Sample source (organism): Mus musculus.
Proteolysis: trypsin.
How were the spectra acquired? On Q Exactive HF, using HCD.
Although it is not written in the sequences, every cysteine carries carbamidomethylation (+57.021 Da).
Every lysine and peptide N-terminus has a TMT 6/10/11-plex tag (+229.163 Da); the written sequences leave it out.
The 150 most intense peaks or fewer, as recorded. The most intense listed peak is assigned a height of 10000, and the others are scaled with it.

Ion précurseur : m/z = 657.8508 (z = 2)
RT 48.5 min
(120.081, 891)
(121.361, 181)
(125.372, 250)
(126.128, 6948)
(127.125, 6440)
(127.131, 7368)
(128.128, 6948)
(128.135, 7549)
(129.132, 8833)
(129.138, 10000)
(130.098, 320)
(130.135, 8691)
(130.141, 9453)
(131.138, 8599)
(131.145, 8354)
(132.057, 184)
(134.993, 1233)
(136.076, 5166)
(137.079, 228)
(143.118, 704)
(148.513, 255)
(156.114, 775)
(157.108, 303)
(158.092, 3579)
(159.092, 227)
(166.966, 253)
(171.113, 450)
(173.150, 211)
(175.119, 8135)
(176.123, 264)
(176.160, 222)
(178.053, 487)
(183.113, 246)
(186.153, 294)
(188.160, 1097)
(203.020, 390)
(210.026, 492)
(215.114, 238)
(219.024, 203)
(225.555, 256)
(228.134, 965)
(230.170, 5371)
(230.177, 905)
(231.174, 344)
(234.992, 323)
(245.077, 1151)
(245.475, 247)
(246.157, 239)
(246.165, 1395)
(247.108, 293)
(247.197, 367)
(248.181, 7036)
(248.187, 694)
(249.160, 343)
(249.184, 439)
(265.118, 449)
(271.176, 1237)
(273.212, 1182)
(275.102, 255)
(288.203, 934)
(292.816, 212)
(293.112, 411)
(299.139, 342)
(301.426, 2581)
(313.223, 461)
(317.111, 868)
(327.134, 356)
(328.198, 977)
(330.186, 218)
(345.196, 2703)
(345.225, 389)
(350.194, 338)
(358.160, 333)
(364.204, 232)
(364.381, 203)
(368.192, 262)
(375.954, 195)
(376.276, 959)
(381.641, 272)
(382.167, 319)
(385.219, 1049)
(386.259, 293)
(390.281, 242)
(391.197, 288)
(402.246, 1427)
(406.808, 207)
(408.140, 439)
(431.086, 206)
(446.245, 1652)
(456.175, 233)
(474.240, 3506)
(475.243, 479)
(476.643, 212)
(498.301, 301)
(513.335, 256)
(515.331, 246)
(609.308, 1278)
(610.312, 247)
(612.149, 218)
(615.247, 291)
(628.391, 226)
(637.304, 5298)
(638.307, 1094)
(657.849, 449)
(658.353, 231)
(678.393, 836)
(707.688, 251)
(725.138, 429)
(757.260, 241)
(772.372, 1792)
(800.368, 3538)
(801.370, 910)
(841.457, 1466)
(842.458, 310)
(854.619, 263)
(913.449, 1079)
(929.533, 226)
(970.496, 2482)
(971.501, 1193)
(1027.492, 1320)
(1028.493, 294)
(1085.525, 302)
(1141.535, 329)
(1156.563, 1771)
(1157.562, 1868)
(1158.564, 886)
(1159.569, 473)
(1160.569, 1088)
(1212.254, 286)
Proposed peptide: DEYYLGGLR (0.99)
Mods: only the fixed ones; Precursor mass error: +3.9 ppm; Intensity explained: 79%; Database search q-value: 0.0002; Neutral mass: 1313.687 Da; Order not fixed by the main ion series: none
Peak annotations: y1 at 175.119, y2 at 288.203, y3 at 345.225, y4 at 402.246, y5 at 515.331, y6 at 678.393, y7 at 841.457, y8 at 970.496, b1 at 345.196, b2 at 474.240, b3 at 637.304, b4 at 800.368, b5 at 913.449, b7 at 1027.492, y1-H2O at 157.108, y1-NH3 at 158.092, y2-NH3 at 271.176, y3-NH3 at 328.198, y4-NH3 at 385.219, y5-NH3 at 498.301, a2 at 446.245, a3 at 609.308, a4 at 772.372, prec 2+ at 657.849, internal LG-CO at 143.118, internal LG at 171.113, internal LGG at 228.134, internal EY-CO at 265.118, internal EY-H2O at 275.102, internal EY at 293.112, internal YY-CO at 299.139, internal YY at 327.134, internal YLGG at 391.197, internal EYY at 456.175, immonium Y at 136.076, whole tag at 230.170, reporter at 126.128, reporter at 127.125, reporter at 127.131, reporter at 128.128, reporter at 128.135, reporter at 129.132, reporter at 129.138, reporter at 130.135, reporter at 130.141, reporter at 131.138, reporter at 131.145, immonium Y iso1 at 137.079, y1 iso1 at 176.123, whole tag iso1 at 231.174, b2 iso1 at 475.243, a3 iso1 at 610.312, b3 iso1 at 638.307, prec 2+ iso1 at 658.353, b4 iso1 at 801.370, y7 iso1 at 842.458, y8 iso1 at 971.501, b7 iso1 at 1028.493